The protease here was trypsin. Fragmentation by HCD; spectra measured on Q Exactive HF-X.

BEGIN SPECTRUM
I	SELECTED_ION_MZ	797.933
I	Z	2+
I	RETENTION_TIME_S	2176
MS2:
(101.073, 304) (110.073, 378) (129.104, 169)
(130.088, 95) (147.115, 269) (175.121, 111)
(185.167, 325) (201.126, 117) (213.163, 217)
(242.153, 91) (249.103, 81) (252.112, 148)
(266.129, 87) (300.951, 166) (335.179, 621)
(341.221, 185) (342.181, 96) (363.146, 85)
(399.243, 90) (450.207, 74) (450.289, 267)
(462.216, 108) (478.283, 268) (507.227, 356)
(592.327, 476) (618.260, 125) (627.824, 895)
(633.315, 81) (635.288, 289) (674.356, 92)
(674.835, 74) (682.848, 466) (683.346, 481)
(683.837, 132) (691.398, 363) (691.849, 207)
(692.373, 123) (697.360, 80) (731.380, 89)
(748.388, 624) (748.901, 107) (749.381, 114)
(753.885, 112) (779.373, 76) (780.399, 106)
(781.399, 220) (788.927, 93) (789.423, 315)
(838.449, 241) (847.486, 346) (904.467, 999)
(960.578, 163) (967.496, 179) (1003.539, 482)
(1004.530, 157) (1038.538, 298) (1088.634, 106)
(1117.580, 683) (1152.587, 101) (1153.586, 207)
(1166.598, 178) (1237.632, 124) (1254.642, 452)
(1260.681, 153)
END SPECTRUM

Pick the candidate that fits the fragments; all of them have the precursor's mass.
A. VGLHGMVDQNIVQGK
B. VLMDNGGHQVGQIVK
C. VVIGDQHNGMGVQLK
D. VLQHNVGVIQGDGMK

Result: D, VLQHNVGVIQGDGMK. Matches (b and y ions) = 2 for A, 4 for B, 3 for C and 21 for D.

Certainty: very high, 99%
Peaks accounted for:
101.073,immonium Q
110.073,immonium H
129.104,y1-H2O
130.088,y1-NH3
147.115,y1
185.167,a2
213.163,b2
242.153,int. LQ
252.112,int. HN
266.129,int. QH
335.179,y3
341.221,b3
450.207,y4
450.289,a4
478.283,b4
507.227,y5
592.327,b5
618.260,y6-NH3
627.824,y12²⁺
635.288,y6
682.848,y13-H2O²⁺
683.346,y13-NH3²⁺
691.398,b6
691.849,y13²⁺
748.388,y14²⁺
788.927,parent-H2O²⁺
789.423,parent-NH3²⁺
847.486,b8
904.467,y9
960.578,b9
1003.539,y10
1088.634,b10
1117.580,y11
1254.642,y12
1260.681,b12